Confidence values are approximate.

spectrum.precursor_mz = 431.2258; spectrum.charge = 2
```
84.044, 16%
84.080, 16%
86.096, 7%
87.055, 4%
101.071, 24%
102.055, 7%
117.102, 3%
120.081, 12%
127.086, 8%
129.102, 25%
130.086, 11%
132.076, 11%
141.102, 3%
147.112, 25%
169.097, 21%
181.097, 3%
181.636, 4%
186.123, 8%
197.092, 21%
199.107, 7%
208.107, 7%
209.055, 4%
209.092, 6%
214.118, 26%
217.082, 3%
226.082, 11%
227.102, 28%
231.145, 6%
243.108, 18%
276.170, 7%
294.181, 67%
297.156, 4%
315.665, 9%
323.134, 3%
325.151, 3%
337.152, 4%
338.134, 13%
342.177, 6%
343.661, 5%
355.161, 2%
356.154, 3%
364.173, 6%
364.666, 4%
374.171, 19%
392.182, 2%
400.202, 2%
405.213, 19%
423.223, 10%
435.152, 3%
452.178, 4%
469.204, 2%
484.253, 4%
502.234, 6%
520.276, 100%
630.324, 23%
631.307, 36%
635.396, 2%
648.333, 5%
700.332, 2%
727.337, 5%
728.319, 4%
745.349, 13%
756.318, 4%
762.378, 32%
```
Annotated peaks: 147.112 y1, 294.181 y2, 423.223 y3, 520.276 y4, 648.333 y5, 762.378 y6, 214.118 b2, 342.177 b3, 129.102 y1-H2O, 130.086 y1-NH3, 276.170 y2-H2O, 405.213 y3-H2O, 630.324 y5-H2O, 631.307 y5-NH3, 315.665 y5-H2O 2+, 745.349 y6-NH3, 197.092 b2-NH3, 325.151 b3-NH3, 186.123 a2, 199.107 internal PE-CO, 209.092 internal PE-H2O, 227.102 internal PE, 243.108 internal NQ, 337.152 internal QPE-H2O, 355.161 internal QPE, 374.171 internal PEF, 469.204 internal NQPE, 84.044 Imm-E-H2O, 84.080 Imm-K-NH3, 87.055 Imm-N, 101.071 Imm-Q, 102.055 Imm-E, 120.081 Imm-F
Call: VNQPEFK - very strong, 99%
Elemental formula: C39H60N10O12 | Monoisotopic mass: 860.4392 Da | Mass error: -2.5 ppm | Cleavage: one end was not made by the enzyme | Order not fixed by the main ion series: none

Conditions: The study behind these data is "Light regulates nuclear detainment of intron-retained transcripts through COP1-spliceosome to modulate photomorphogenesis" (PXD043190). The sample was prepared from Arabidopsis thaliana. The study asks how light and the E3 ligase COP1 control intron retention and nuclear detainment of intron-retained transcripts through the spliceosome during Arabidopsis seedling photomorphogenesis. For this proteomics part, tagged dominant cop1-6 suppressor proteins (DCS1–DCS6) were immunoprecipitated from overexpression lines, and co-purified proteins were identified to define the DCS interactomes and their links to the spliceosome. The sample: genotype: DCS2 overexpression (YFP tag); treatment: immunoprecipitation bait DCS2 (YFP tag). The protease used was trypsin. MS/MS on Orbitrap Fusion, fragmentation by HCD.